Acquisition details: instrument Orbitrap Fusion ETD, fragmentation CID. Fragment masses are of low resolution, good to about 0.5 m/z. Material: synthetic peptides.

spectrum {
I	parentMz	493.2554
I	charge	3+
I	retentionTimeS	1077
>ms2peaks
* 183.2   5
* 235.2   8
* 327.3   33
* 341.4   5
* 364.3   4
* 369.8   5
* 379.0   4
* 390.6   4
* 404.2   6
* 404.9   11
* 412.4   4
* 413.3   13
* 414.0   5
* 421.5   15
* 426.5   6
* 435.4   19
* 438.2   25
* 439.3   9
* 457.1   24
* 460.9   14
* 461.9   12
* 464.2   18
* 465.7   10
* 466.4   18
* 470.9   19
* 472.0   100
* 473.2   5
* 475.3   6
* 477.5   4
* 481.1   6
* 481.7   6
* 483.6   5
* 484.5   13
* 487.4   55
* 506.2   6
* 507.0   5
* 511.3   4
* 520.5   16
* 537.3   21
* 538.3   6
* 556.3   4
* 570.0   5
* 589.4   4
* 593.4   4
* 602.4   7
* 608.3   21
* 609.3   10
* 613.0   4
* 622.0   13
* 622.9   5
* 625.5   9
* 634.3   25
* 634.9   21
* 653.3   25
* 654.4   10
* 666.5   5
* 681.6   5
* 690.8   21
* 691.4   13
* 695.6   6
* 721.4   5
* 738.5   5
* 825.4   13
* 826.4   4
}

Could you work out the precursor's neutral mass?
Mass (neutral) 1476.744 Da, computed as (m/z − 1.00728) × 3.

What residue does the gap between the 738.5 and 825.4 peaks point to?
The interval measures 86.9 and matches serine (S), residue mass 87.0.

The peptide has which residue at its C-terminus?
K, lysine.

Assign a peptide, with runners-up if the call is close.
PLERNAGSPVYM[Oxidation]K 99%

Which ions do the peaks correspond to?
* 183.2 = a(2)
* 327.3 = y(5)++
* 341.4 = b(6)++
* 369.8 = b(7)++
* 413.3 = b(8)++
* 457.1 = y(3)
* 487.4 = parent-H2O+++
* 511.3 = b(10)++
* 556.3 = y(4)
* 634.3 = y(11)++
* 653.3 = y(5)
* 654.4 = y(5) 13C
* 666.5 = b(12)++
* 690.8 = y(12)++
* 738.5 = b(7)
* 825.4 = b(8)
* 826.4 = b(8) 13C

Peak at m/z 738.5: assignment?
Identity of m/z 738.5: b(7) - the first 7 residues (PLERNAG), charge 1+.

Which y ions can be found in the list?
y3, y4, y5, y11 and y12.

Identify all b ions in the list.
b6, b7, b8, b10 and b12.